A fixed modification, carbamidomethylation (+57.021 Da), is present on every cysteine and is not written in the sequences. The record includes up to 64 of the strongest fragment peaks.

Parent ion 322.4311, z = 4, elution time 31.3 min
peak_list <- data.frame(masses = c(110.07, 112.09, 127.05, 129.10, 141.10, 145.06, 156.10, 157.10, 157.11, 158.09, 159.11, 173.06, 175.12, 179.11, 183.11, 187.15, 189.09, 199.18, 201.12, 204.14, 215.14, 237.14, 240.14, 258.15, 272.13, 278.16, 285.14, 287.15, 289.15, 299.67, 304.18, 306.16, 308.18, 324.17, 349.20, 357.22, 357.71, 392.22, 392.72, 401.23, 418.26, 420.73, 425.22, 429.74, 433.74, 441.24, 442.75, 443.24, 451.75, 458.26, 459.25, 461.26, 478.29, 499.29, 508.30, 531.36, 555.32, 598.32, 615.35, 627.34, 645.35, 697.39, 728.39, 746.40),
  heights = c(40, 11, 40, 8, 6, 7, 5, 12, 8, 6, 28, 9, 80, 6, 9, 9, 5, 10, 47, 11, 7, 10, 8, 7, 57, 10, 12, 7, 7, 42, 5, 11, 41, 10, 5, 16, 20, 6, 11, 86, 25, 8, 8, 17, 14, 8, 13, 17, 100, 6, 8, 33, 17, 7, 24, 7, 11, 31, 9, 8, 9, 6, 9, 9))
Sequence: VGN[Deamidated]ITSVHFRR
Reliability: 99%
Chemical formula: C56H91N19O16 | Intensity explained: 69% | From protein: Voltage-gated potassium channel KCNC4 (KCNC4, Q03721) | Residues: 263-273 | Observed mass: 1285.695 Da | Order taken from the database: V1-G2, F9-R10
Fragment assignments: 451.75: y7++, 401.23: y6++, 175.12: y1, 272.13: b3, 299.67: y4-NH3++, 308.18: y4++, 110.07: H immonium, 461.26: y3-NH3, 598.32: y4-NH3, 508.30: y8++, 357.71: y5++, 478.29: y3, 443.24: y7-NH3++, 442.75: y7-H2O++, 285.14: int HF, 157.10: b2, 306.16: int SVH-H2O, 392.72: y6-NH3++, 112.09: R-NH3 immonium, 324.17: int SVH, 237.14: int VH, 187.15: int IT-CO, 615.35: y4, 173.06: int GN[Deamidated], 129.10: a2, 441.24: int HFR, 157.11: y1-H2O, 425.22: int TSVH, 215.14: int IT, 145.06: int GN[Deamidated]-CO, 499.29: y8-H2O++, 158.09: y1-NH3, 697.39: y5-NH3, 392.22: y6-H2O++, 189.09: int TS, 304.18: int FR, 349.20: y5-NH3++

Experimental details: This sample is of Homo sapiens origin. Proteolytic enzyme: trypsin. Ions fragmented via HCD.